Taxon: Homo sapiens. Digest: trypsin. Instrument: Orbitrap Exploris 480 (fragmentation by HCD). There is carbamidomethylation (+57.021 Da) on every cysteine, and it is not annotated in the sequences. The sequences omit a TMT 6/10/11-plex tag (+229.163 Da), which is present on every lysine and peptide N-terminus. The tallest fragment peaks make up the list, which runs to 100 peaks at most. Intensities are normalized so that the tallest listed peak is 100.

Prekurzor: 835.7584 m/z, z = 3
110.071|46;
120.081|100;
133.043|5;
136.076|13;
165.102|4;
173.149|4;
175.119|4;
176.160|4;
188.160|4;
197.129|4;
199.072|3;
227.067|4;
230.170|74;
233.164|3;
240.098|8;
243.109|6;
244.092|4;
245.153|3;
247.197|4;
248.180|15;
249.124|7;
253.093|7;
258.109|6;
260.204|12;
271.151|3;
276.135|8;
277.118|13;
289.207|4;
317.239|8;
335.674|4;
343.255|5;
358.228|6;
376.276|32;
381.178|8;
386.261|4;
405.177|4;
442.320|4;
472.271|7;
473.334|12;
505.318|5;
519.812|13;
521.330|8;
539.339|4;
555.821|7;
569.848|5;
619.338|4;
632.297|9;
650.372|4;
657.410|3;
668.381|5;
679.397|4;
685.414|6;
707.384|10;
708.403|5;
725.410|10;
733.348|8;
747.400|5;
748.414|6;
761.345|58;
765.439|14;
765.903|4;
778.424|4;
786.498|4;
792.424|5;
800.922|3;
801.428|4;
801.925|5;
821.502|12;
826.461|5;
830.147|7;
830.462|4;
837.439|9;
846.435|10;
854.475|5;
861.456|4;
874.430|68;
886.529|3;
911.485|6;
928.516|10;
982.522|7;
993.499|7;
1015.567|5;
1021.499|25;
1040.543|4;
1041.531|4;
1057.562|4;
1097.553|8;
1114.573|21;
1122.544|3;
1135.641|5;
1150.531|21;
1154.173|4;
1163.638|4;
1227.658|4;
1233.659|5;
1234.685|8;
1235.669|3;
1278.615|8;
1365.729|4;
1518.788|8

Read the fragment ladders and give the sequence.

The precursor appears at m/z 835.7584 with charge 3+; its neutral mass is 2504.253 Da.

Here is the y series, read from the C-terminus and starting from water plus a proton (19.018):
y? 765.439: +746.421 = a stretch that the mass alone does not identify
y? 928.516: +163.077 = Y
y? 1057.562: +129.046 = E
y? 1114.573: +57.011 = G
y? 1227.658: +113.085 = L/I
Subtracting the last y ion from MH+: 1277.60 = a stretch that the mass alone does not identify

Take a proton (1.007) as the start and read the b series from the N-terminus:
b1 358.228: +357.221 = Q with the terminal +229.16
b2 472.271: +114.043 = N
b3 632.297: +160.026 = C(+57.02)
b4 761.345: +129.048 = E
b5 874.430: +113.085 = L/I
b6 1021.499: +147.069 = F
b7 1150.531: +129.032 = E

The complement of y 1227.658 lies 128.08 from b 1150.531: Q

Putting the steps together: QNCELFEQLGEY[746.421 Da]. This is not a full sequence. L is written for L/I.

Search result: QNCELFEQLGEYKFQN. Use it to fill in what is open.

K(+229.16)FQN accounts for the 746.421 gap (calc. 746.428).
Whole peptide: calculated 2504.241 Da, measured 2504.253.

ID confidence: secure, 99%
Interpreted peaks:
- 765.44: y4
- 928.52: y5
- 1057.56: y6
- 1114.57: y7
- 1227.66: y8
- 358.23: b1
- 472.27: b2
- 632.30: b3
- 761.35: b4
- 874.43: b5
- 1021.50: b6
- 1150.53: b7
- 243.11: y2-H2O
- 244.09: y2-NH3
- 748.41: y4-NH3
- 911.49: y5-NH3
- 1097.55: y7-NH3
- 733.35: a4
- 846.44: a5
- 993.50: a6
- 1122.54: a7
- 405.18: FEQ internal
- 650.37: EYK internal
- 120.08: imm(F)
- 133.04: imm(C(cam))
- 136.08: imm(Y)
- 230.17: cleaved tag